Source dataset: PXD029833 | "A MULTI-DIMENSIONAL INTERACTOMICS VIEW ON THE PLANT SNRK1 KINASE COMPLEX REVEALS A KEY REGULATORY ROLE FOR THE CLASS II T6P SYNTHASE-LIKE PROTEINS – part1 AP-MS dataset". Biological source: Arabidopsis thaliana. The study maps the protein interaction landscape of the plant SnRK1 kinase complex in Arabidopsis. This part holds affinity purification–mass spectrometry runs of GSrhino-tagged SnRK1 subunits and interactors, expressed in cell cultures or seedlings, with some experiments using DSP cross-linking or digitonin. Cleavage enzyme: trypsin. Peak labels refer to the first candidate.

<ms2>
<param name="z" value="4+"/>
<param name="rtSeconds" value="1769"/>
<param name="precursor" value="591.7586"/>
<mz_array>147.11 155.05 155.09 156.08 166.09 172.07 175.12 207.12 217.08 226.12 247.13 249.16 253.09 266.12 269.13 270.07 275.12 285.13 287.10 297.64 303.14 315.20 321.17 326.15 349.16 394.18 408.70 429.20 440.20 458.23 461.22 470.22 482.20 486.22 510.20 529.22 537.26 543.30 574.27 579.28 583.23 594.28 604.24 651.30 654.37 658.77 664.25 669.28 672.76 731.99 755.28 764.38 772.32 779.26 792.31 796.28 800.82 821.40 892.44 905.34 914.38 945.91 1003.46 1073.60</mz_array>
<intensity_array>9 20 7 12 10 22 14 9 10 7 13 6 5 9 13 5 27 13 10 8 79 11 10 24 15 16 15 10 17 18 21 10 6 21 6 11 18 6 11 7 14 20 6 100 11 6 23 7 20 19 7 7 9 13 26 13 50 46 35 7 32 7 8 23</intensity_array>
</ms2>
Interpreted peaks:
  155.05 b2-NH3
  166.09 y1
  172.07 b2
  247.13 internal HH-CO
  253.09 internal HD
  266.12 internal QH
  269.13 y4++
  270.07 b3-NH3
  275.12 internal HH
  285.13 y2-H2O
  287.10 b3
  297.64 y5++
  303.14 y2
  326.15 y6++
  349.16 internal GGPH
  440.20 y3
  510.20 internal DEQH
  537.26 y4
  579.28 y11++
  594.28 y5
  651.30 y6
  664.25 b11-NH3++
  672.76 b11++
  764.38 y7
  772.32 b13++
  779.26 b7-NH3
  792.31 b14-NH3++
  796.28 b7
  800.82 b14++
  821.40 y8
  892.44 y9
  914.38 b17++
  1003.46 y10-NH3
Leading candidate: GNDEQHDHHHHQAGLGGPHHF (confidence 0.99)
Mass error: -1.0 ppm
Matched intensity: 68%
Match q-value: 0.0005
Observed mass: 2363.005 Da
Peptide ends: one end was not made by the enzyme